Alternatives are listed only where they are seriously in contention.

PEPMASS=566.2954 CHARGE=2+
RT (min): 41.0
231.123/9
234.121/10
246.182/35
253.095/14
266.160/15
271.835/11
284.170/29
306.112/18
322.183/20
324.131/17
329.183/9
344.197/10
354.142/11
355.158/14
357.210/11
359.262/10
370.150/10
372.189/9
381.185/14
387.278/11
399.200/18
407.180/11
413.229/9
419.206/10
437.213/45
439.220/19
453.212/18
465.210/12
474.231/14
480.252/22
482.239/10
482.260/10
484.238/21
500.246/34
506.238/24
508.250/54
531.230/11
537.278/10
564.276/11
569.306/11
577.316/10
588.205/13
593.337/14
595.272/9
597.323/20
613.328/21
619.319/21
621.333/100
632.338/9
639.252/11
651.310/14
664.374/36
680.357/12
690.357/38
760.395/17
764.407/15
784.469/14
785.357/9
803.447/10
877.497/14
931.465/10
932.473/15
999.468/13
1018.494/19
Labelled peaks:
  284.17 y2
  399.20 y3
  500.25 y4
  613.33 y5
  760.40 y6
  931.47 y8
  1018.49 y9
  372.19 b4
  632.34 b6
  266.16 y2-18
  381.19 y3-18
  482.24 y4-18
  355.16 b4-17
  484.24 b9-18^2
  354.14 int TDH
Plausible peptides:
1. LSGNFITDHK - secure, 99%
Modifications: none
Chemical formula: C50H78N14O16
Mass error: +3.7 ppm
Explained intensity: 22%
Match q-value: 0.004
Termini: one end was not made by the enzyme
Order taken from the database: G3-N4, H9-K10

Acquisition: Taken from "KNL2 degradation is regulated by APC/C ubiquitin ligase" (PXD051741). Organism of origin: Arabidopsis thaliana. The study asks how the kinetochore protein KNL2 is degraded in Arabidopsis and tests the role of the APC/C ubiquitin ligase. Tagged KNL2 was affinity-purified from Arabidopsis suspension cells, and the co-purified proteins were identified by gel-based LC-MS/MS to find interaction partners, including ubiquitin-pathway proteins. The sample: extract: IgG bead affinity purification, in-gel tryptic digest. Proteins were cut into peptides with trypsin. Recorded on maXis.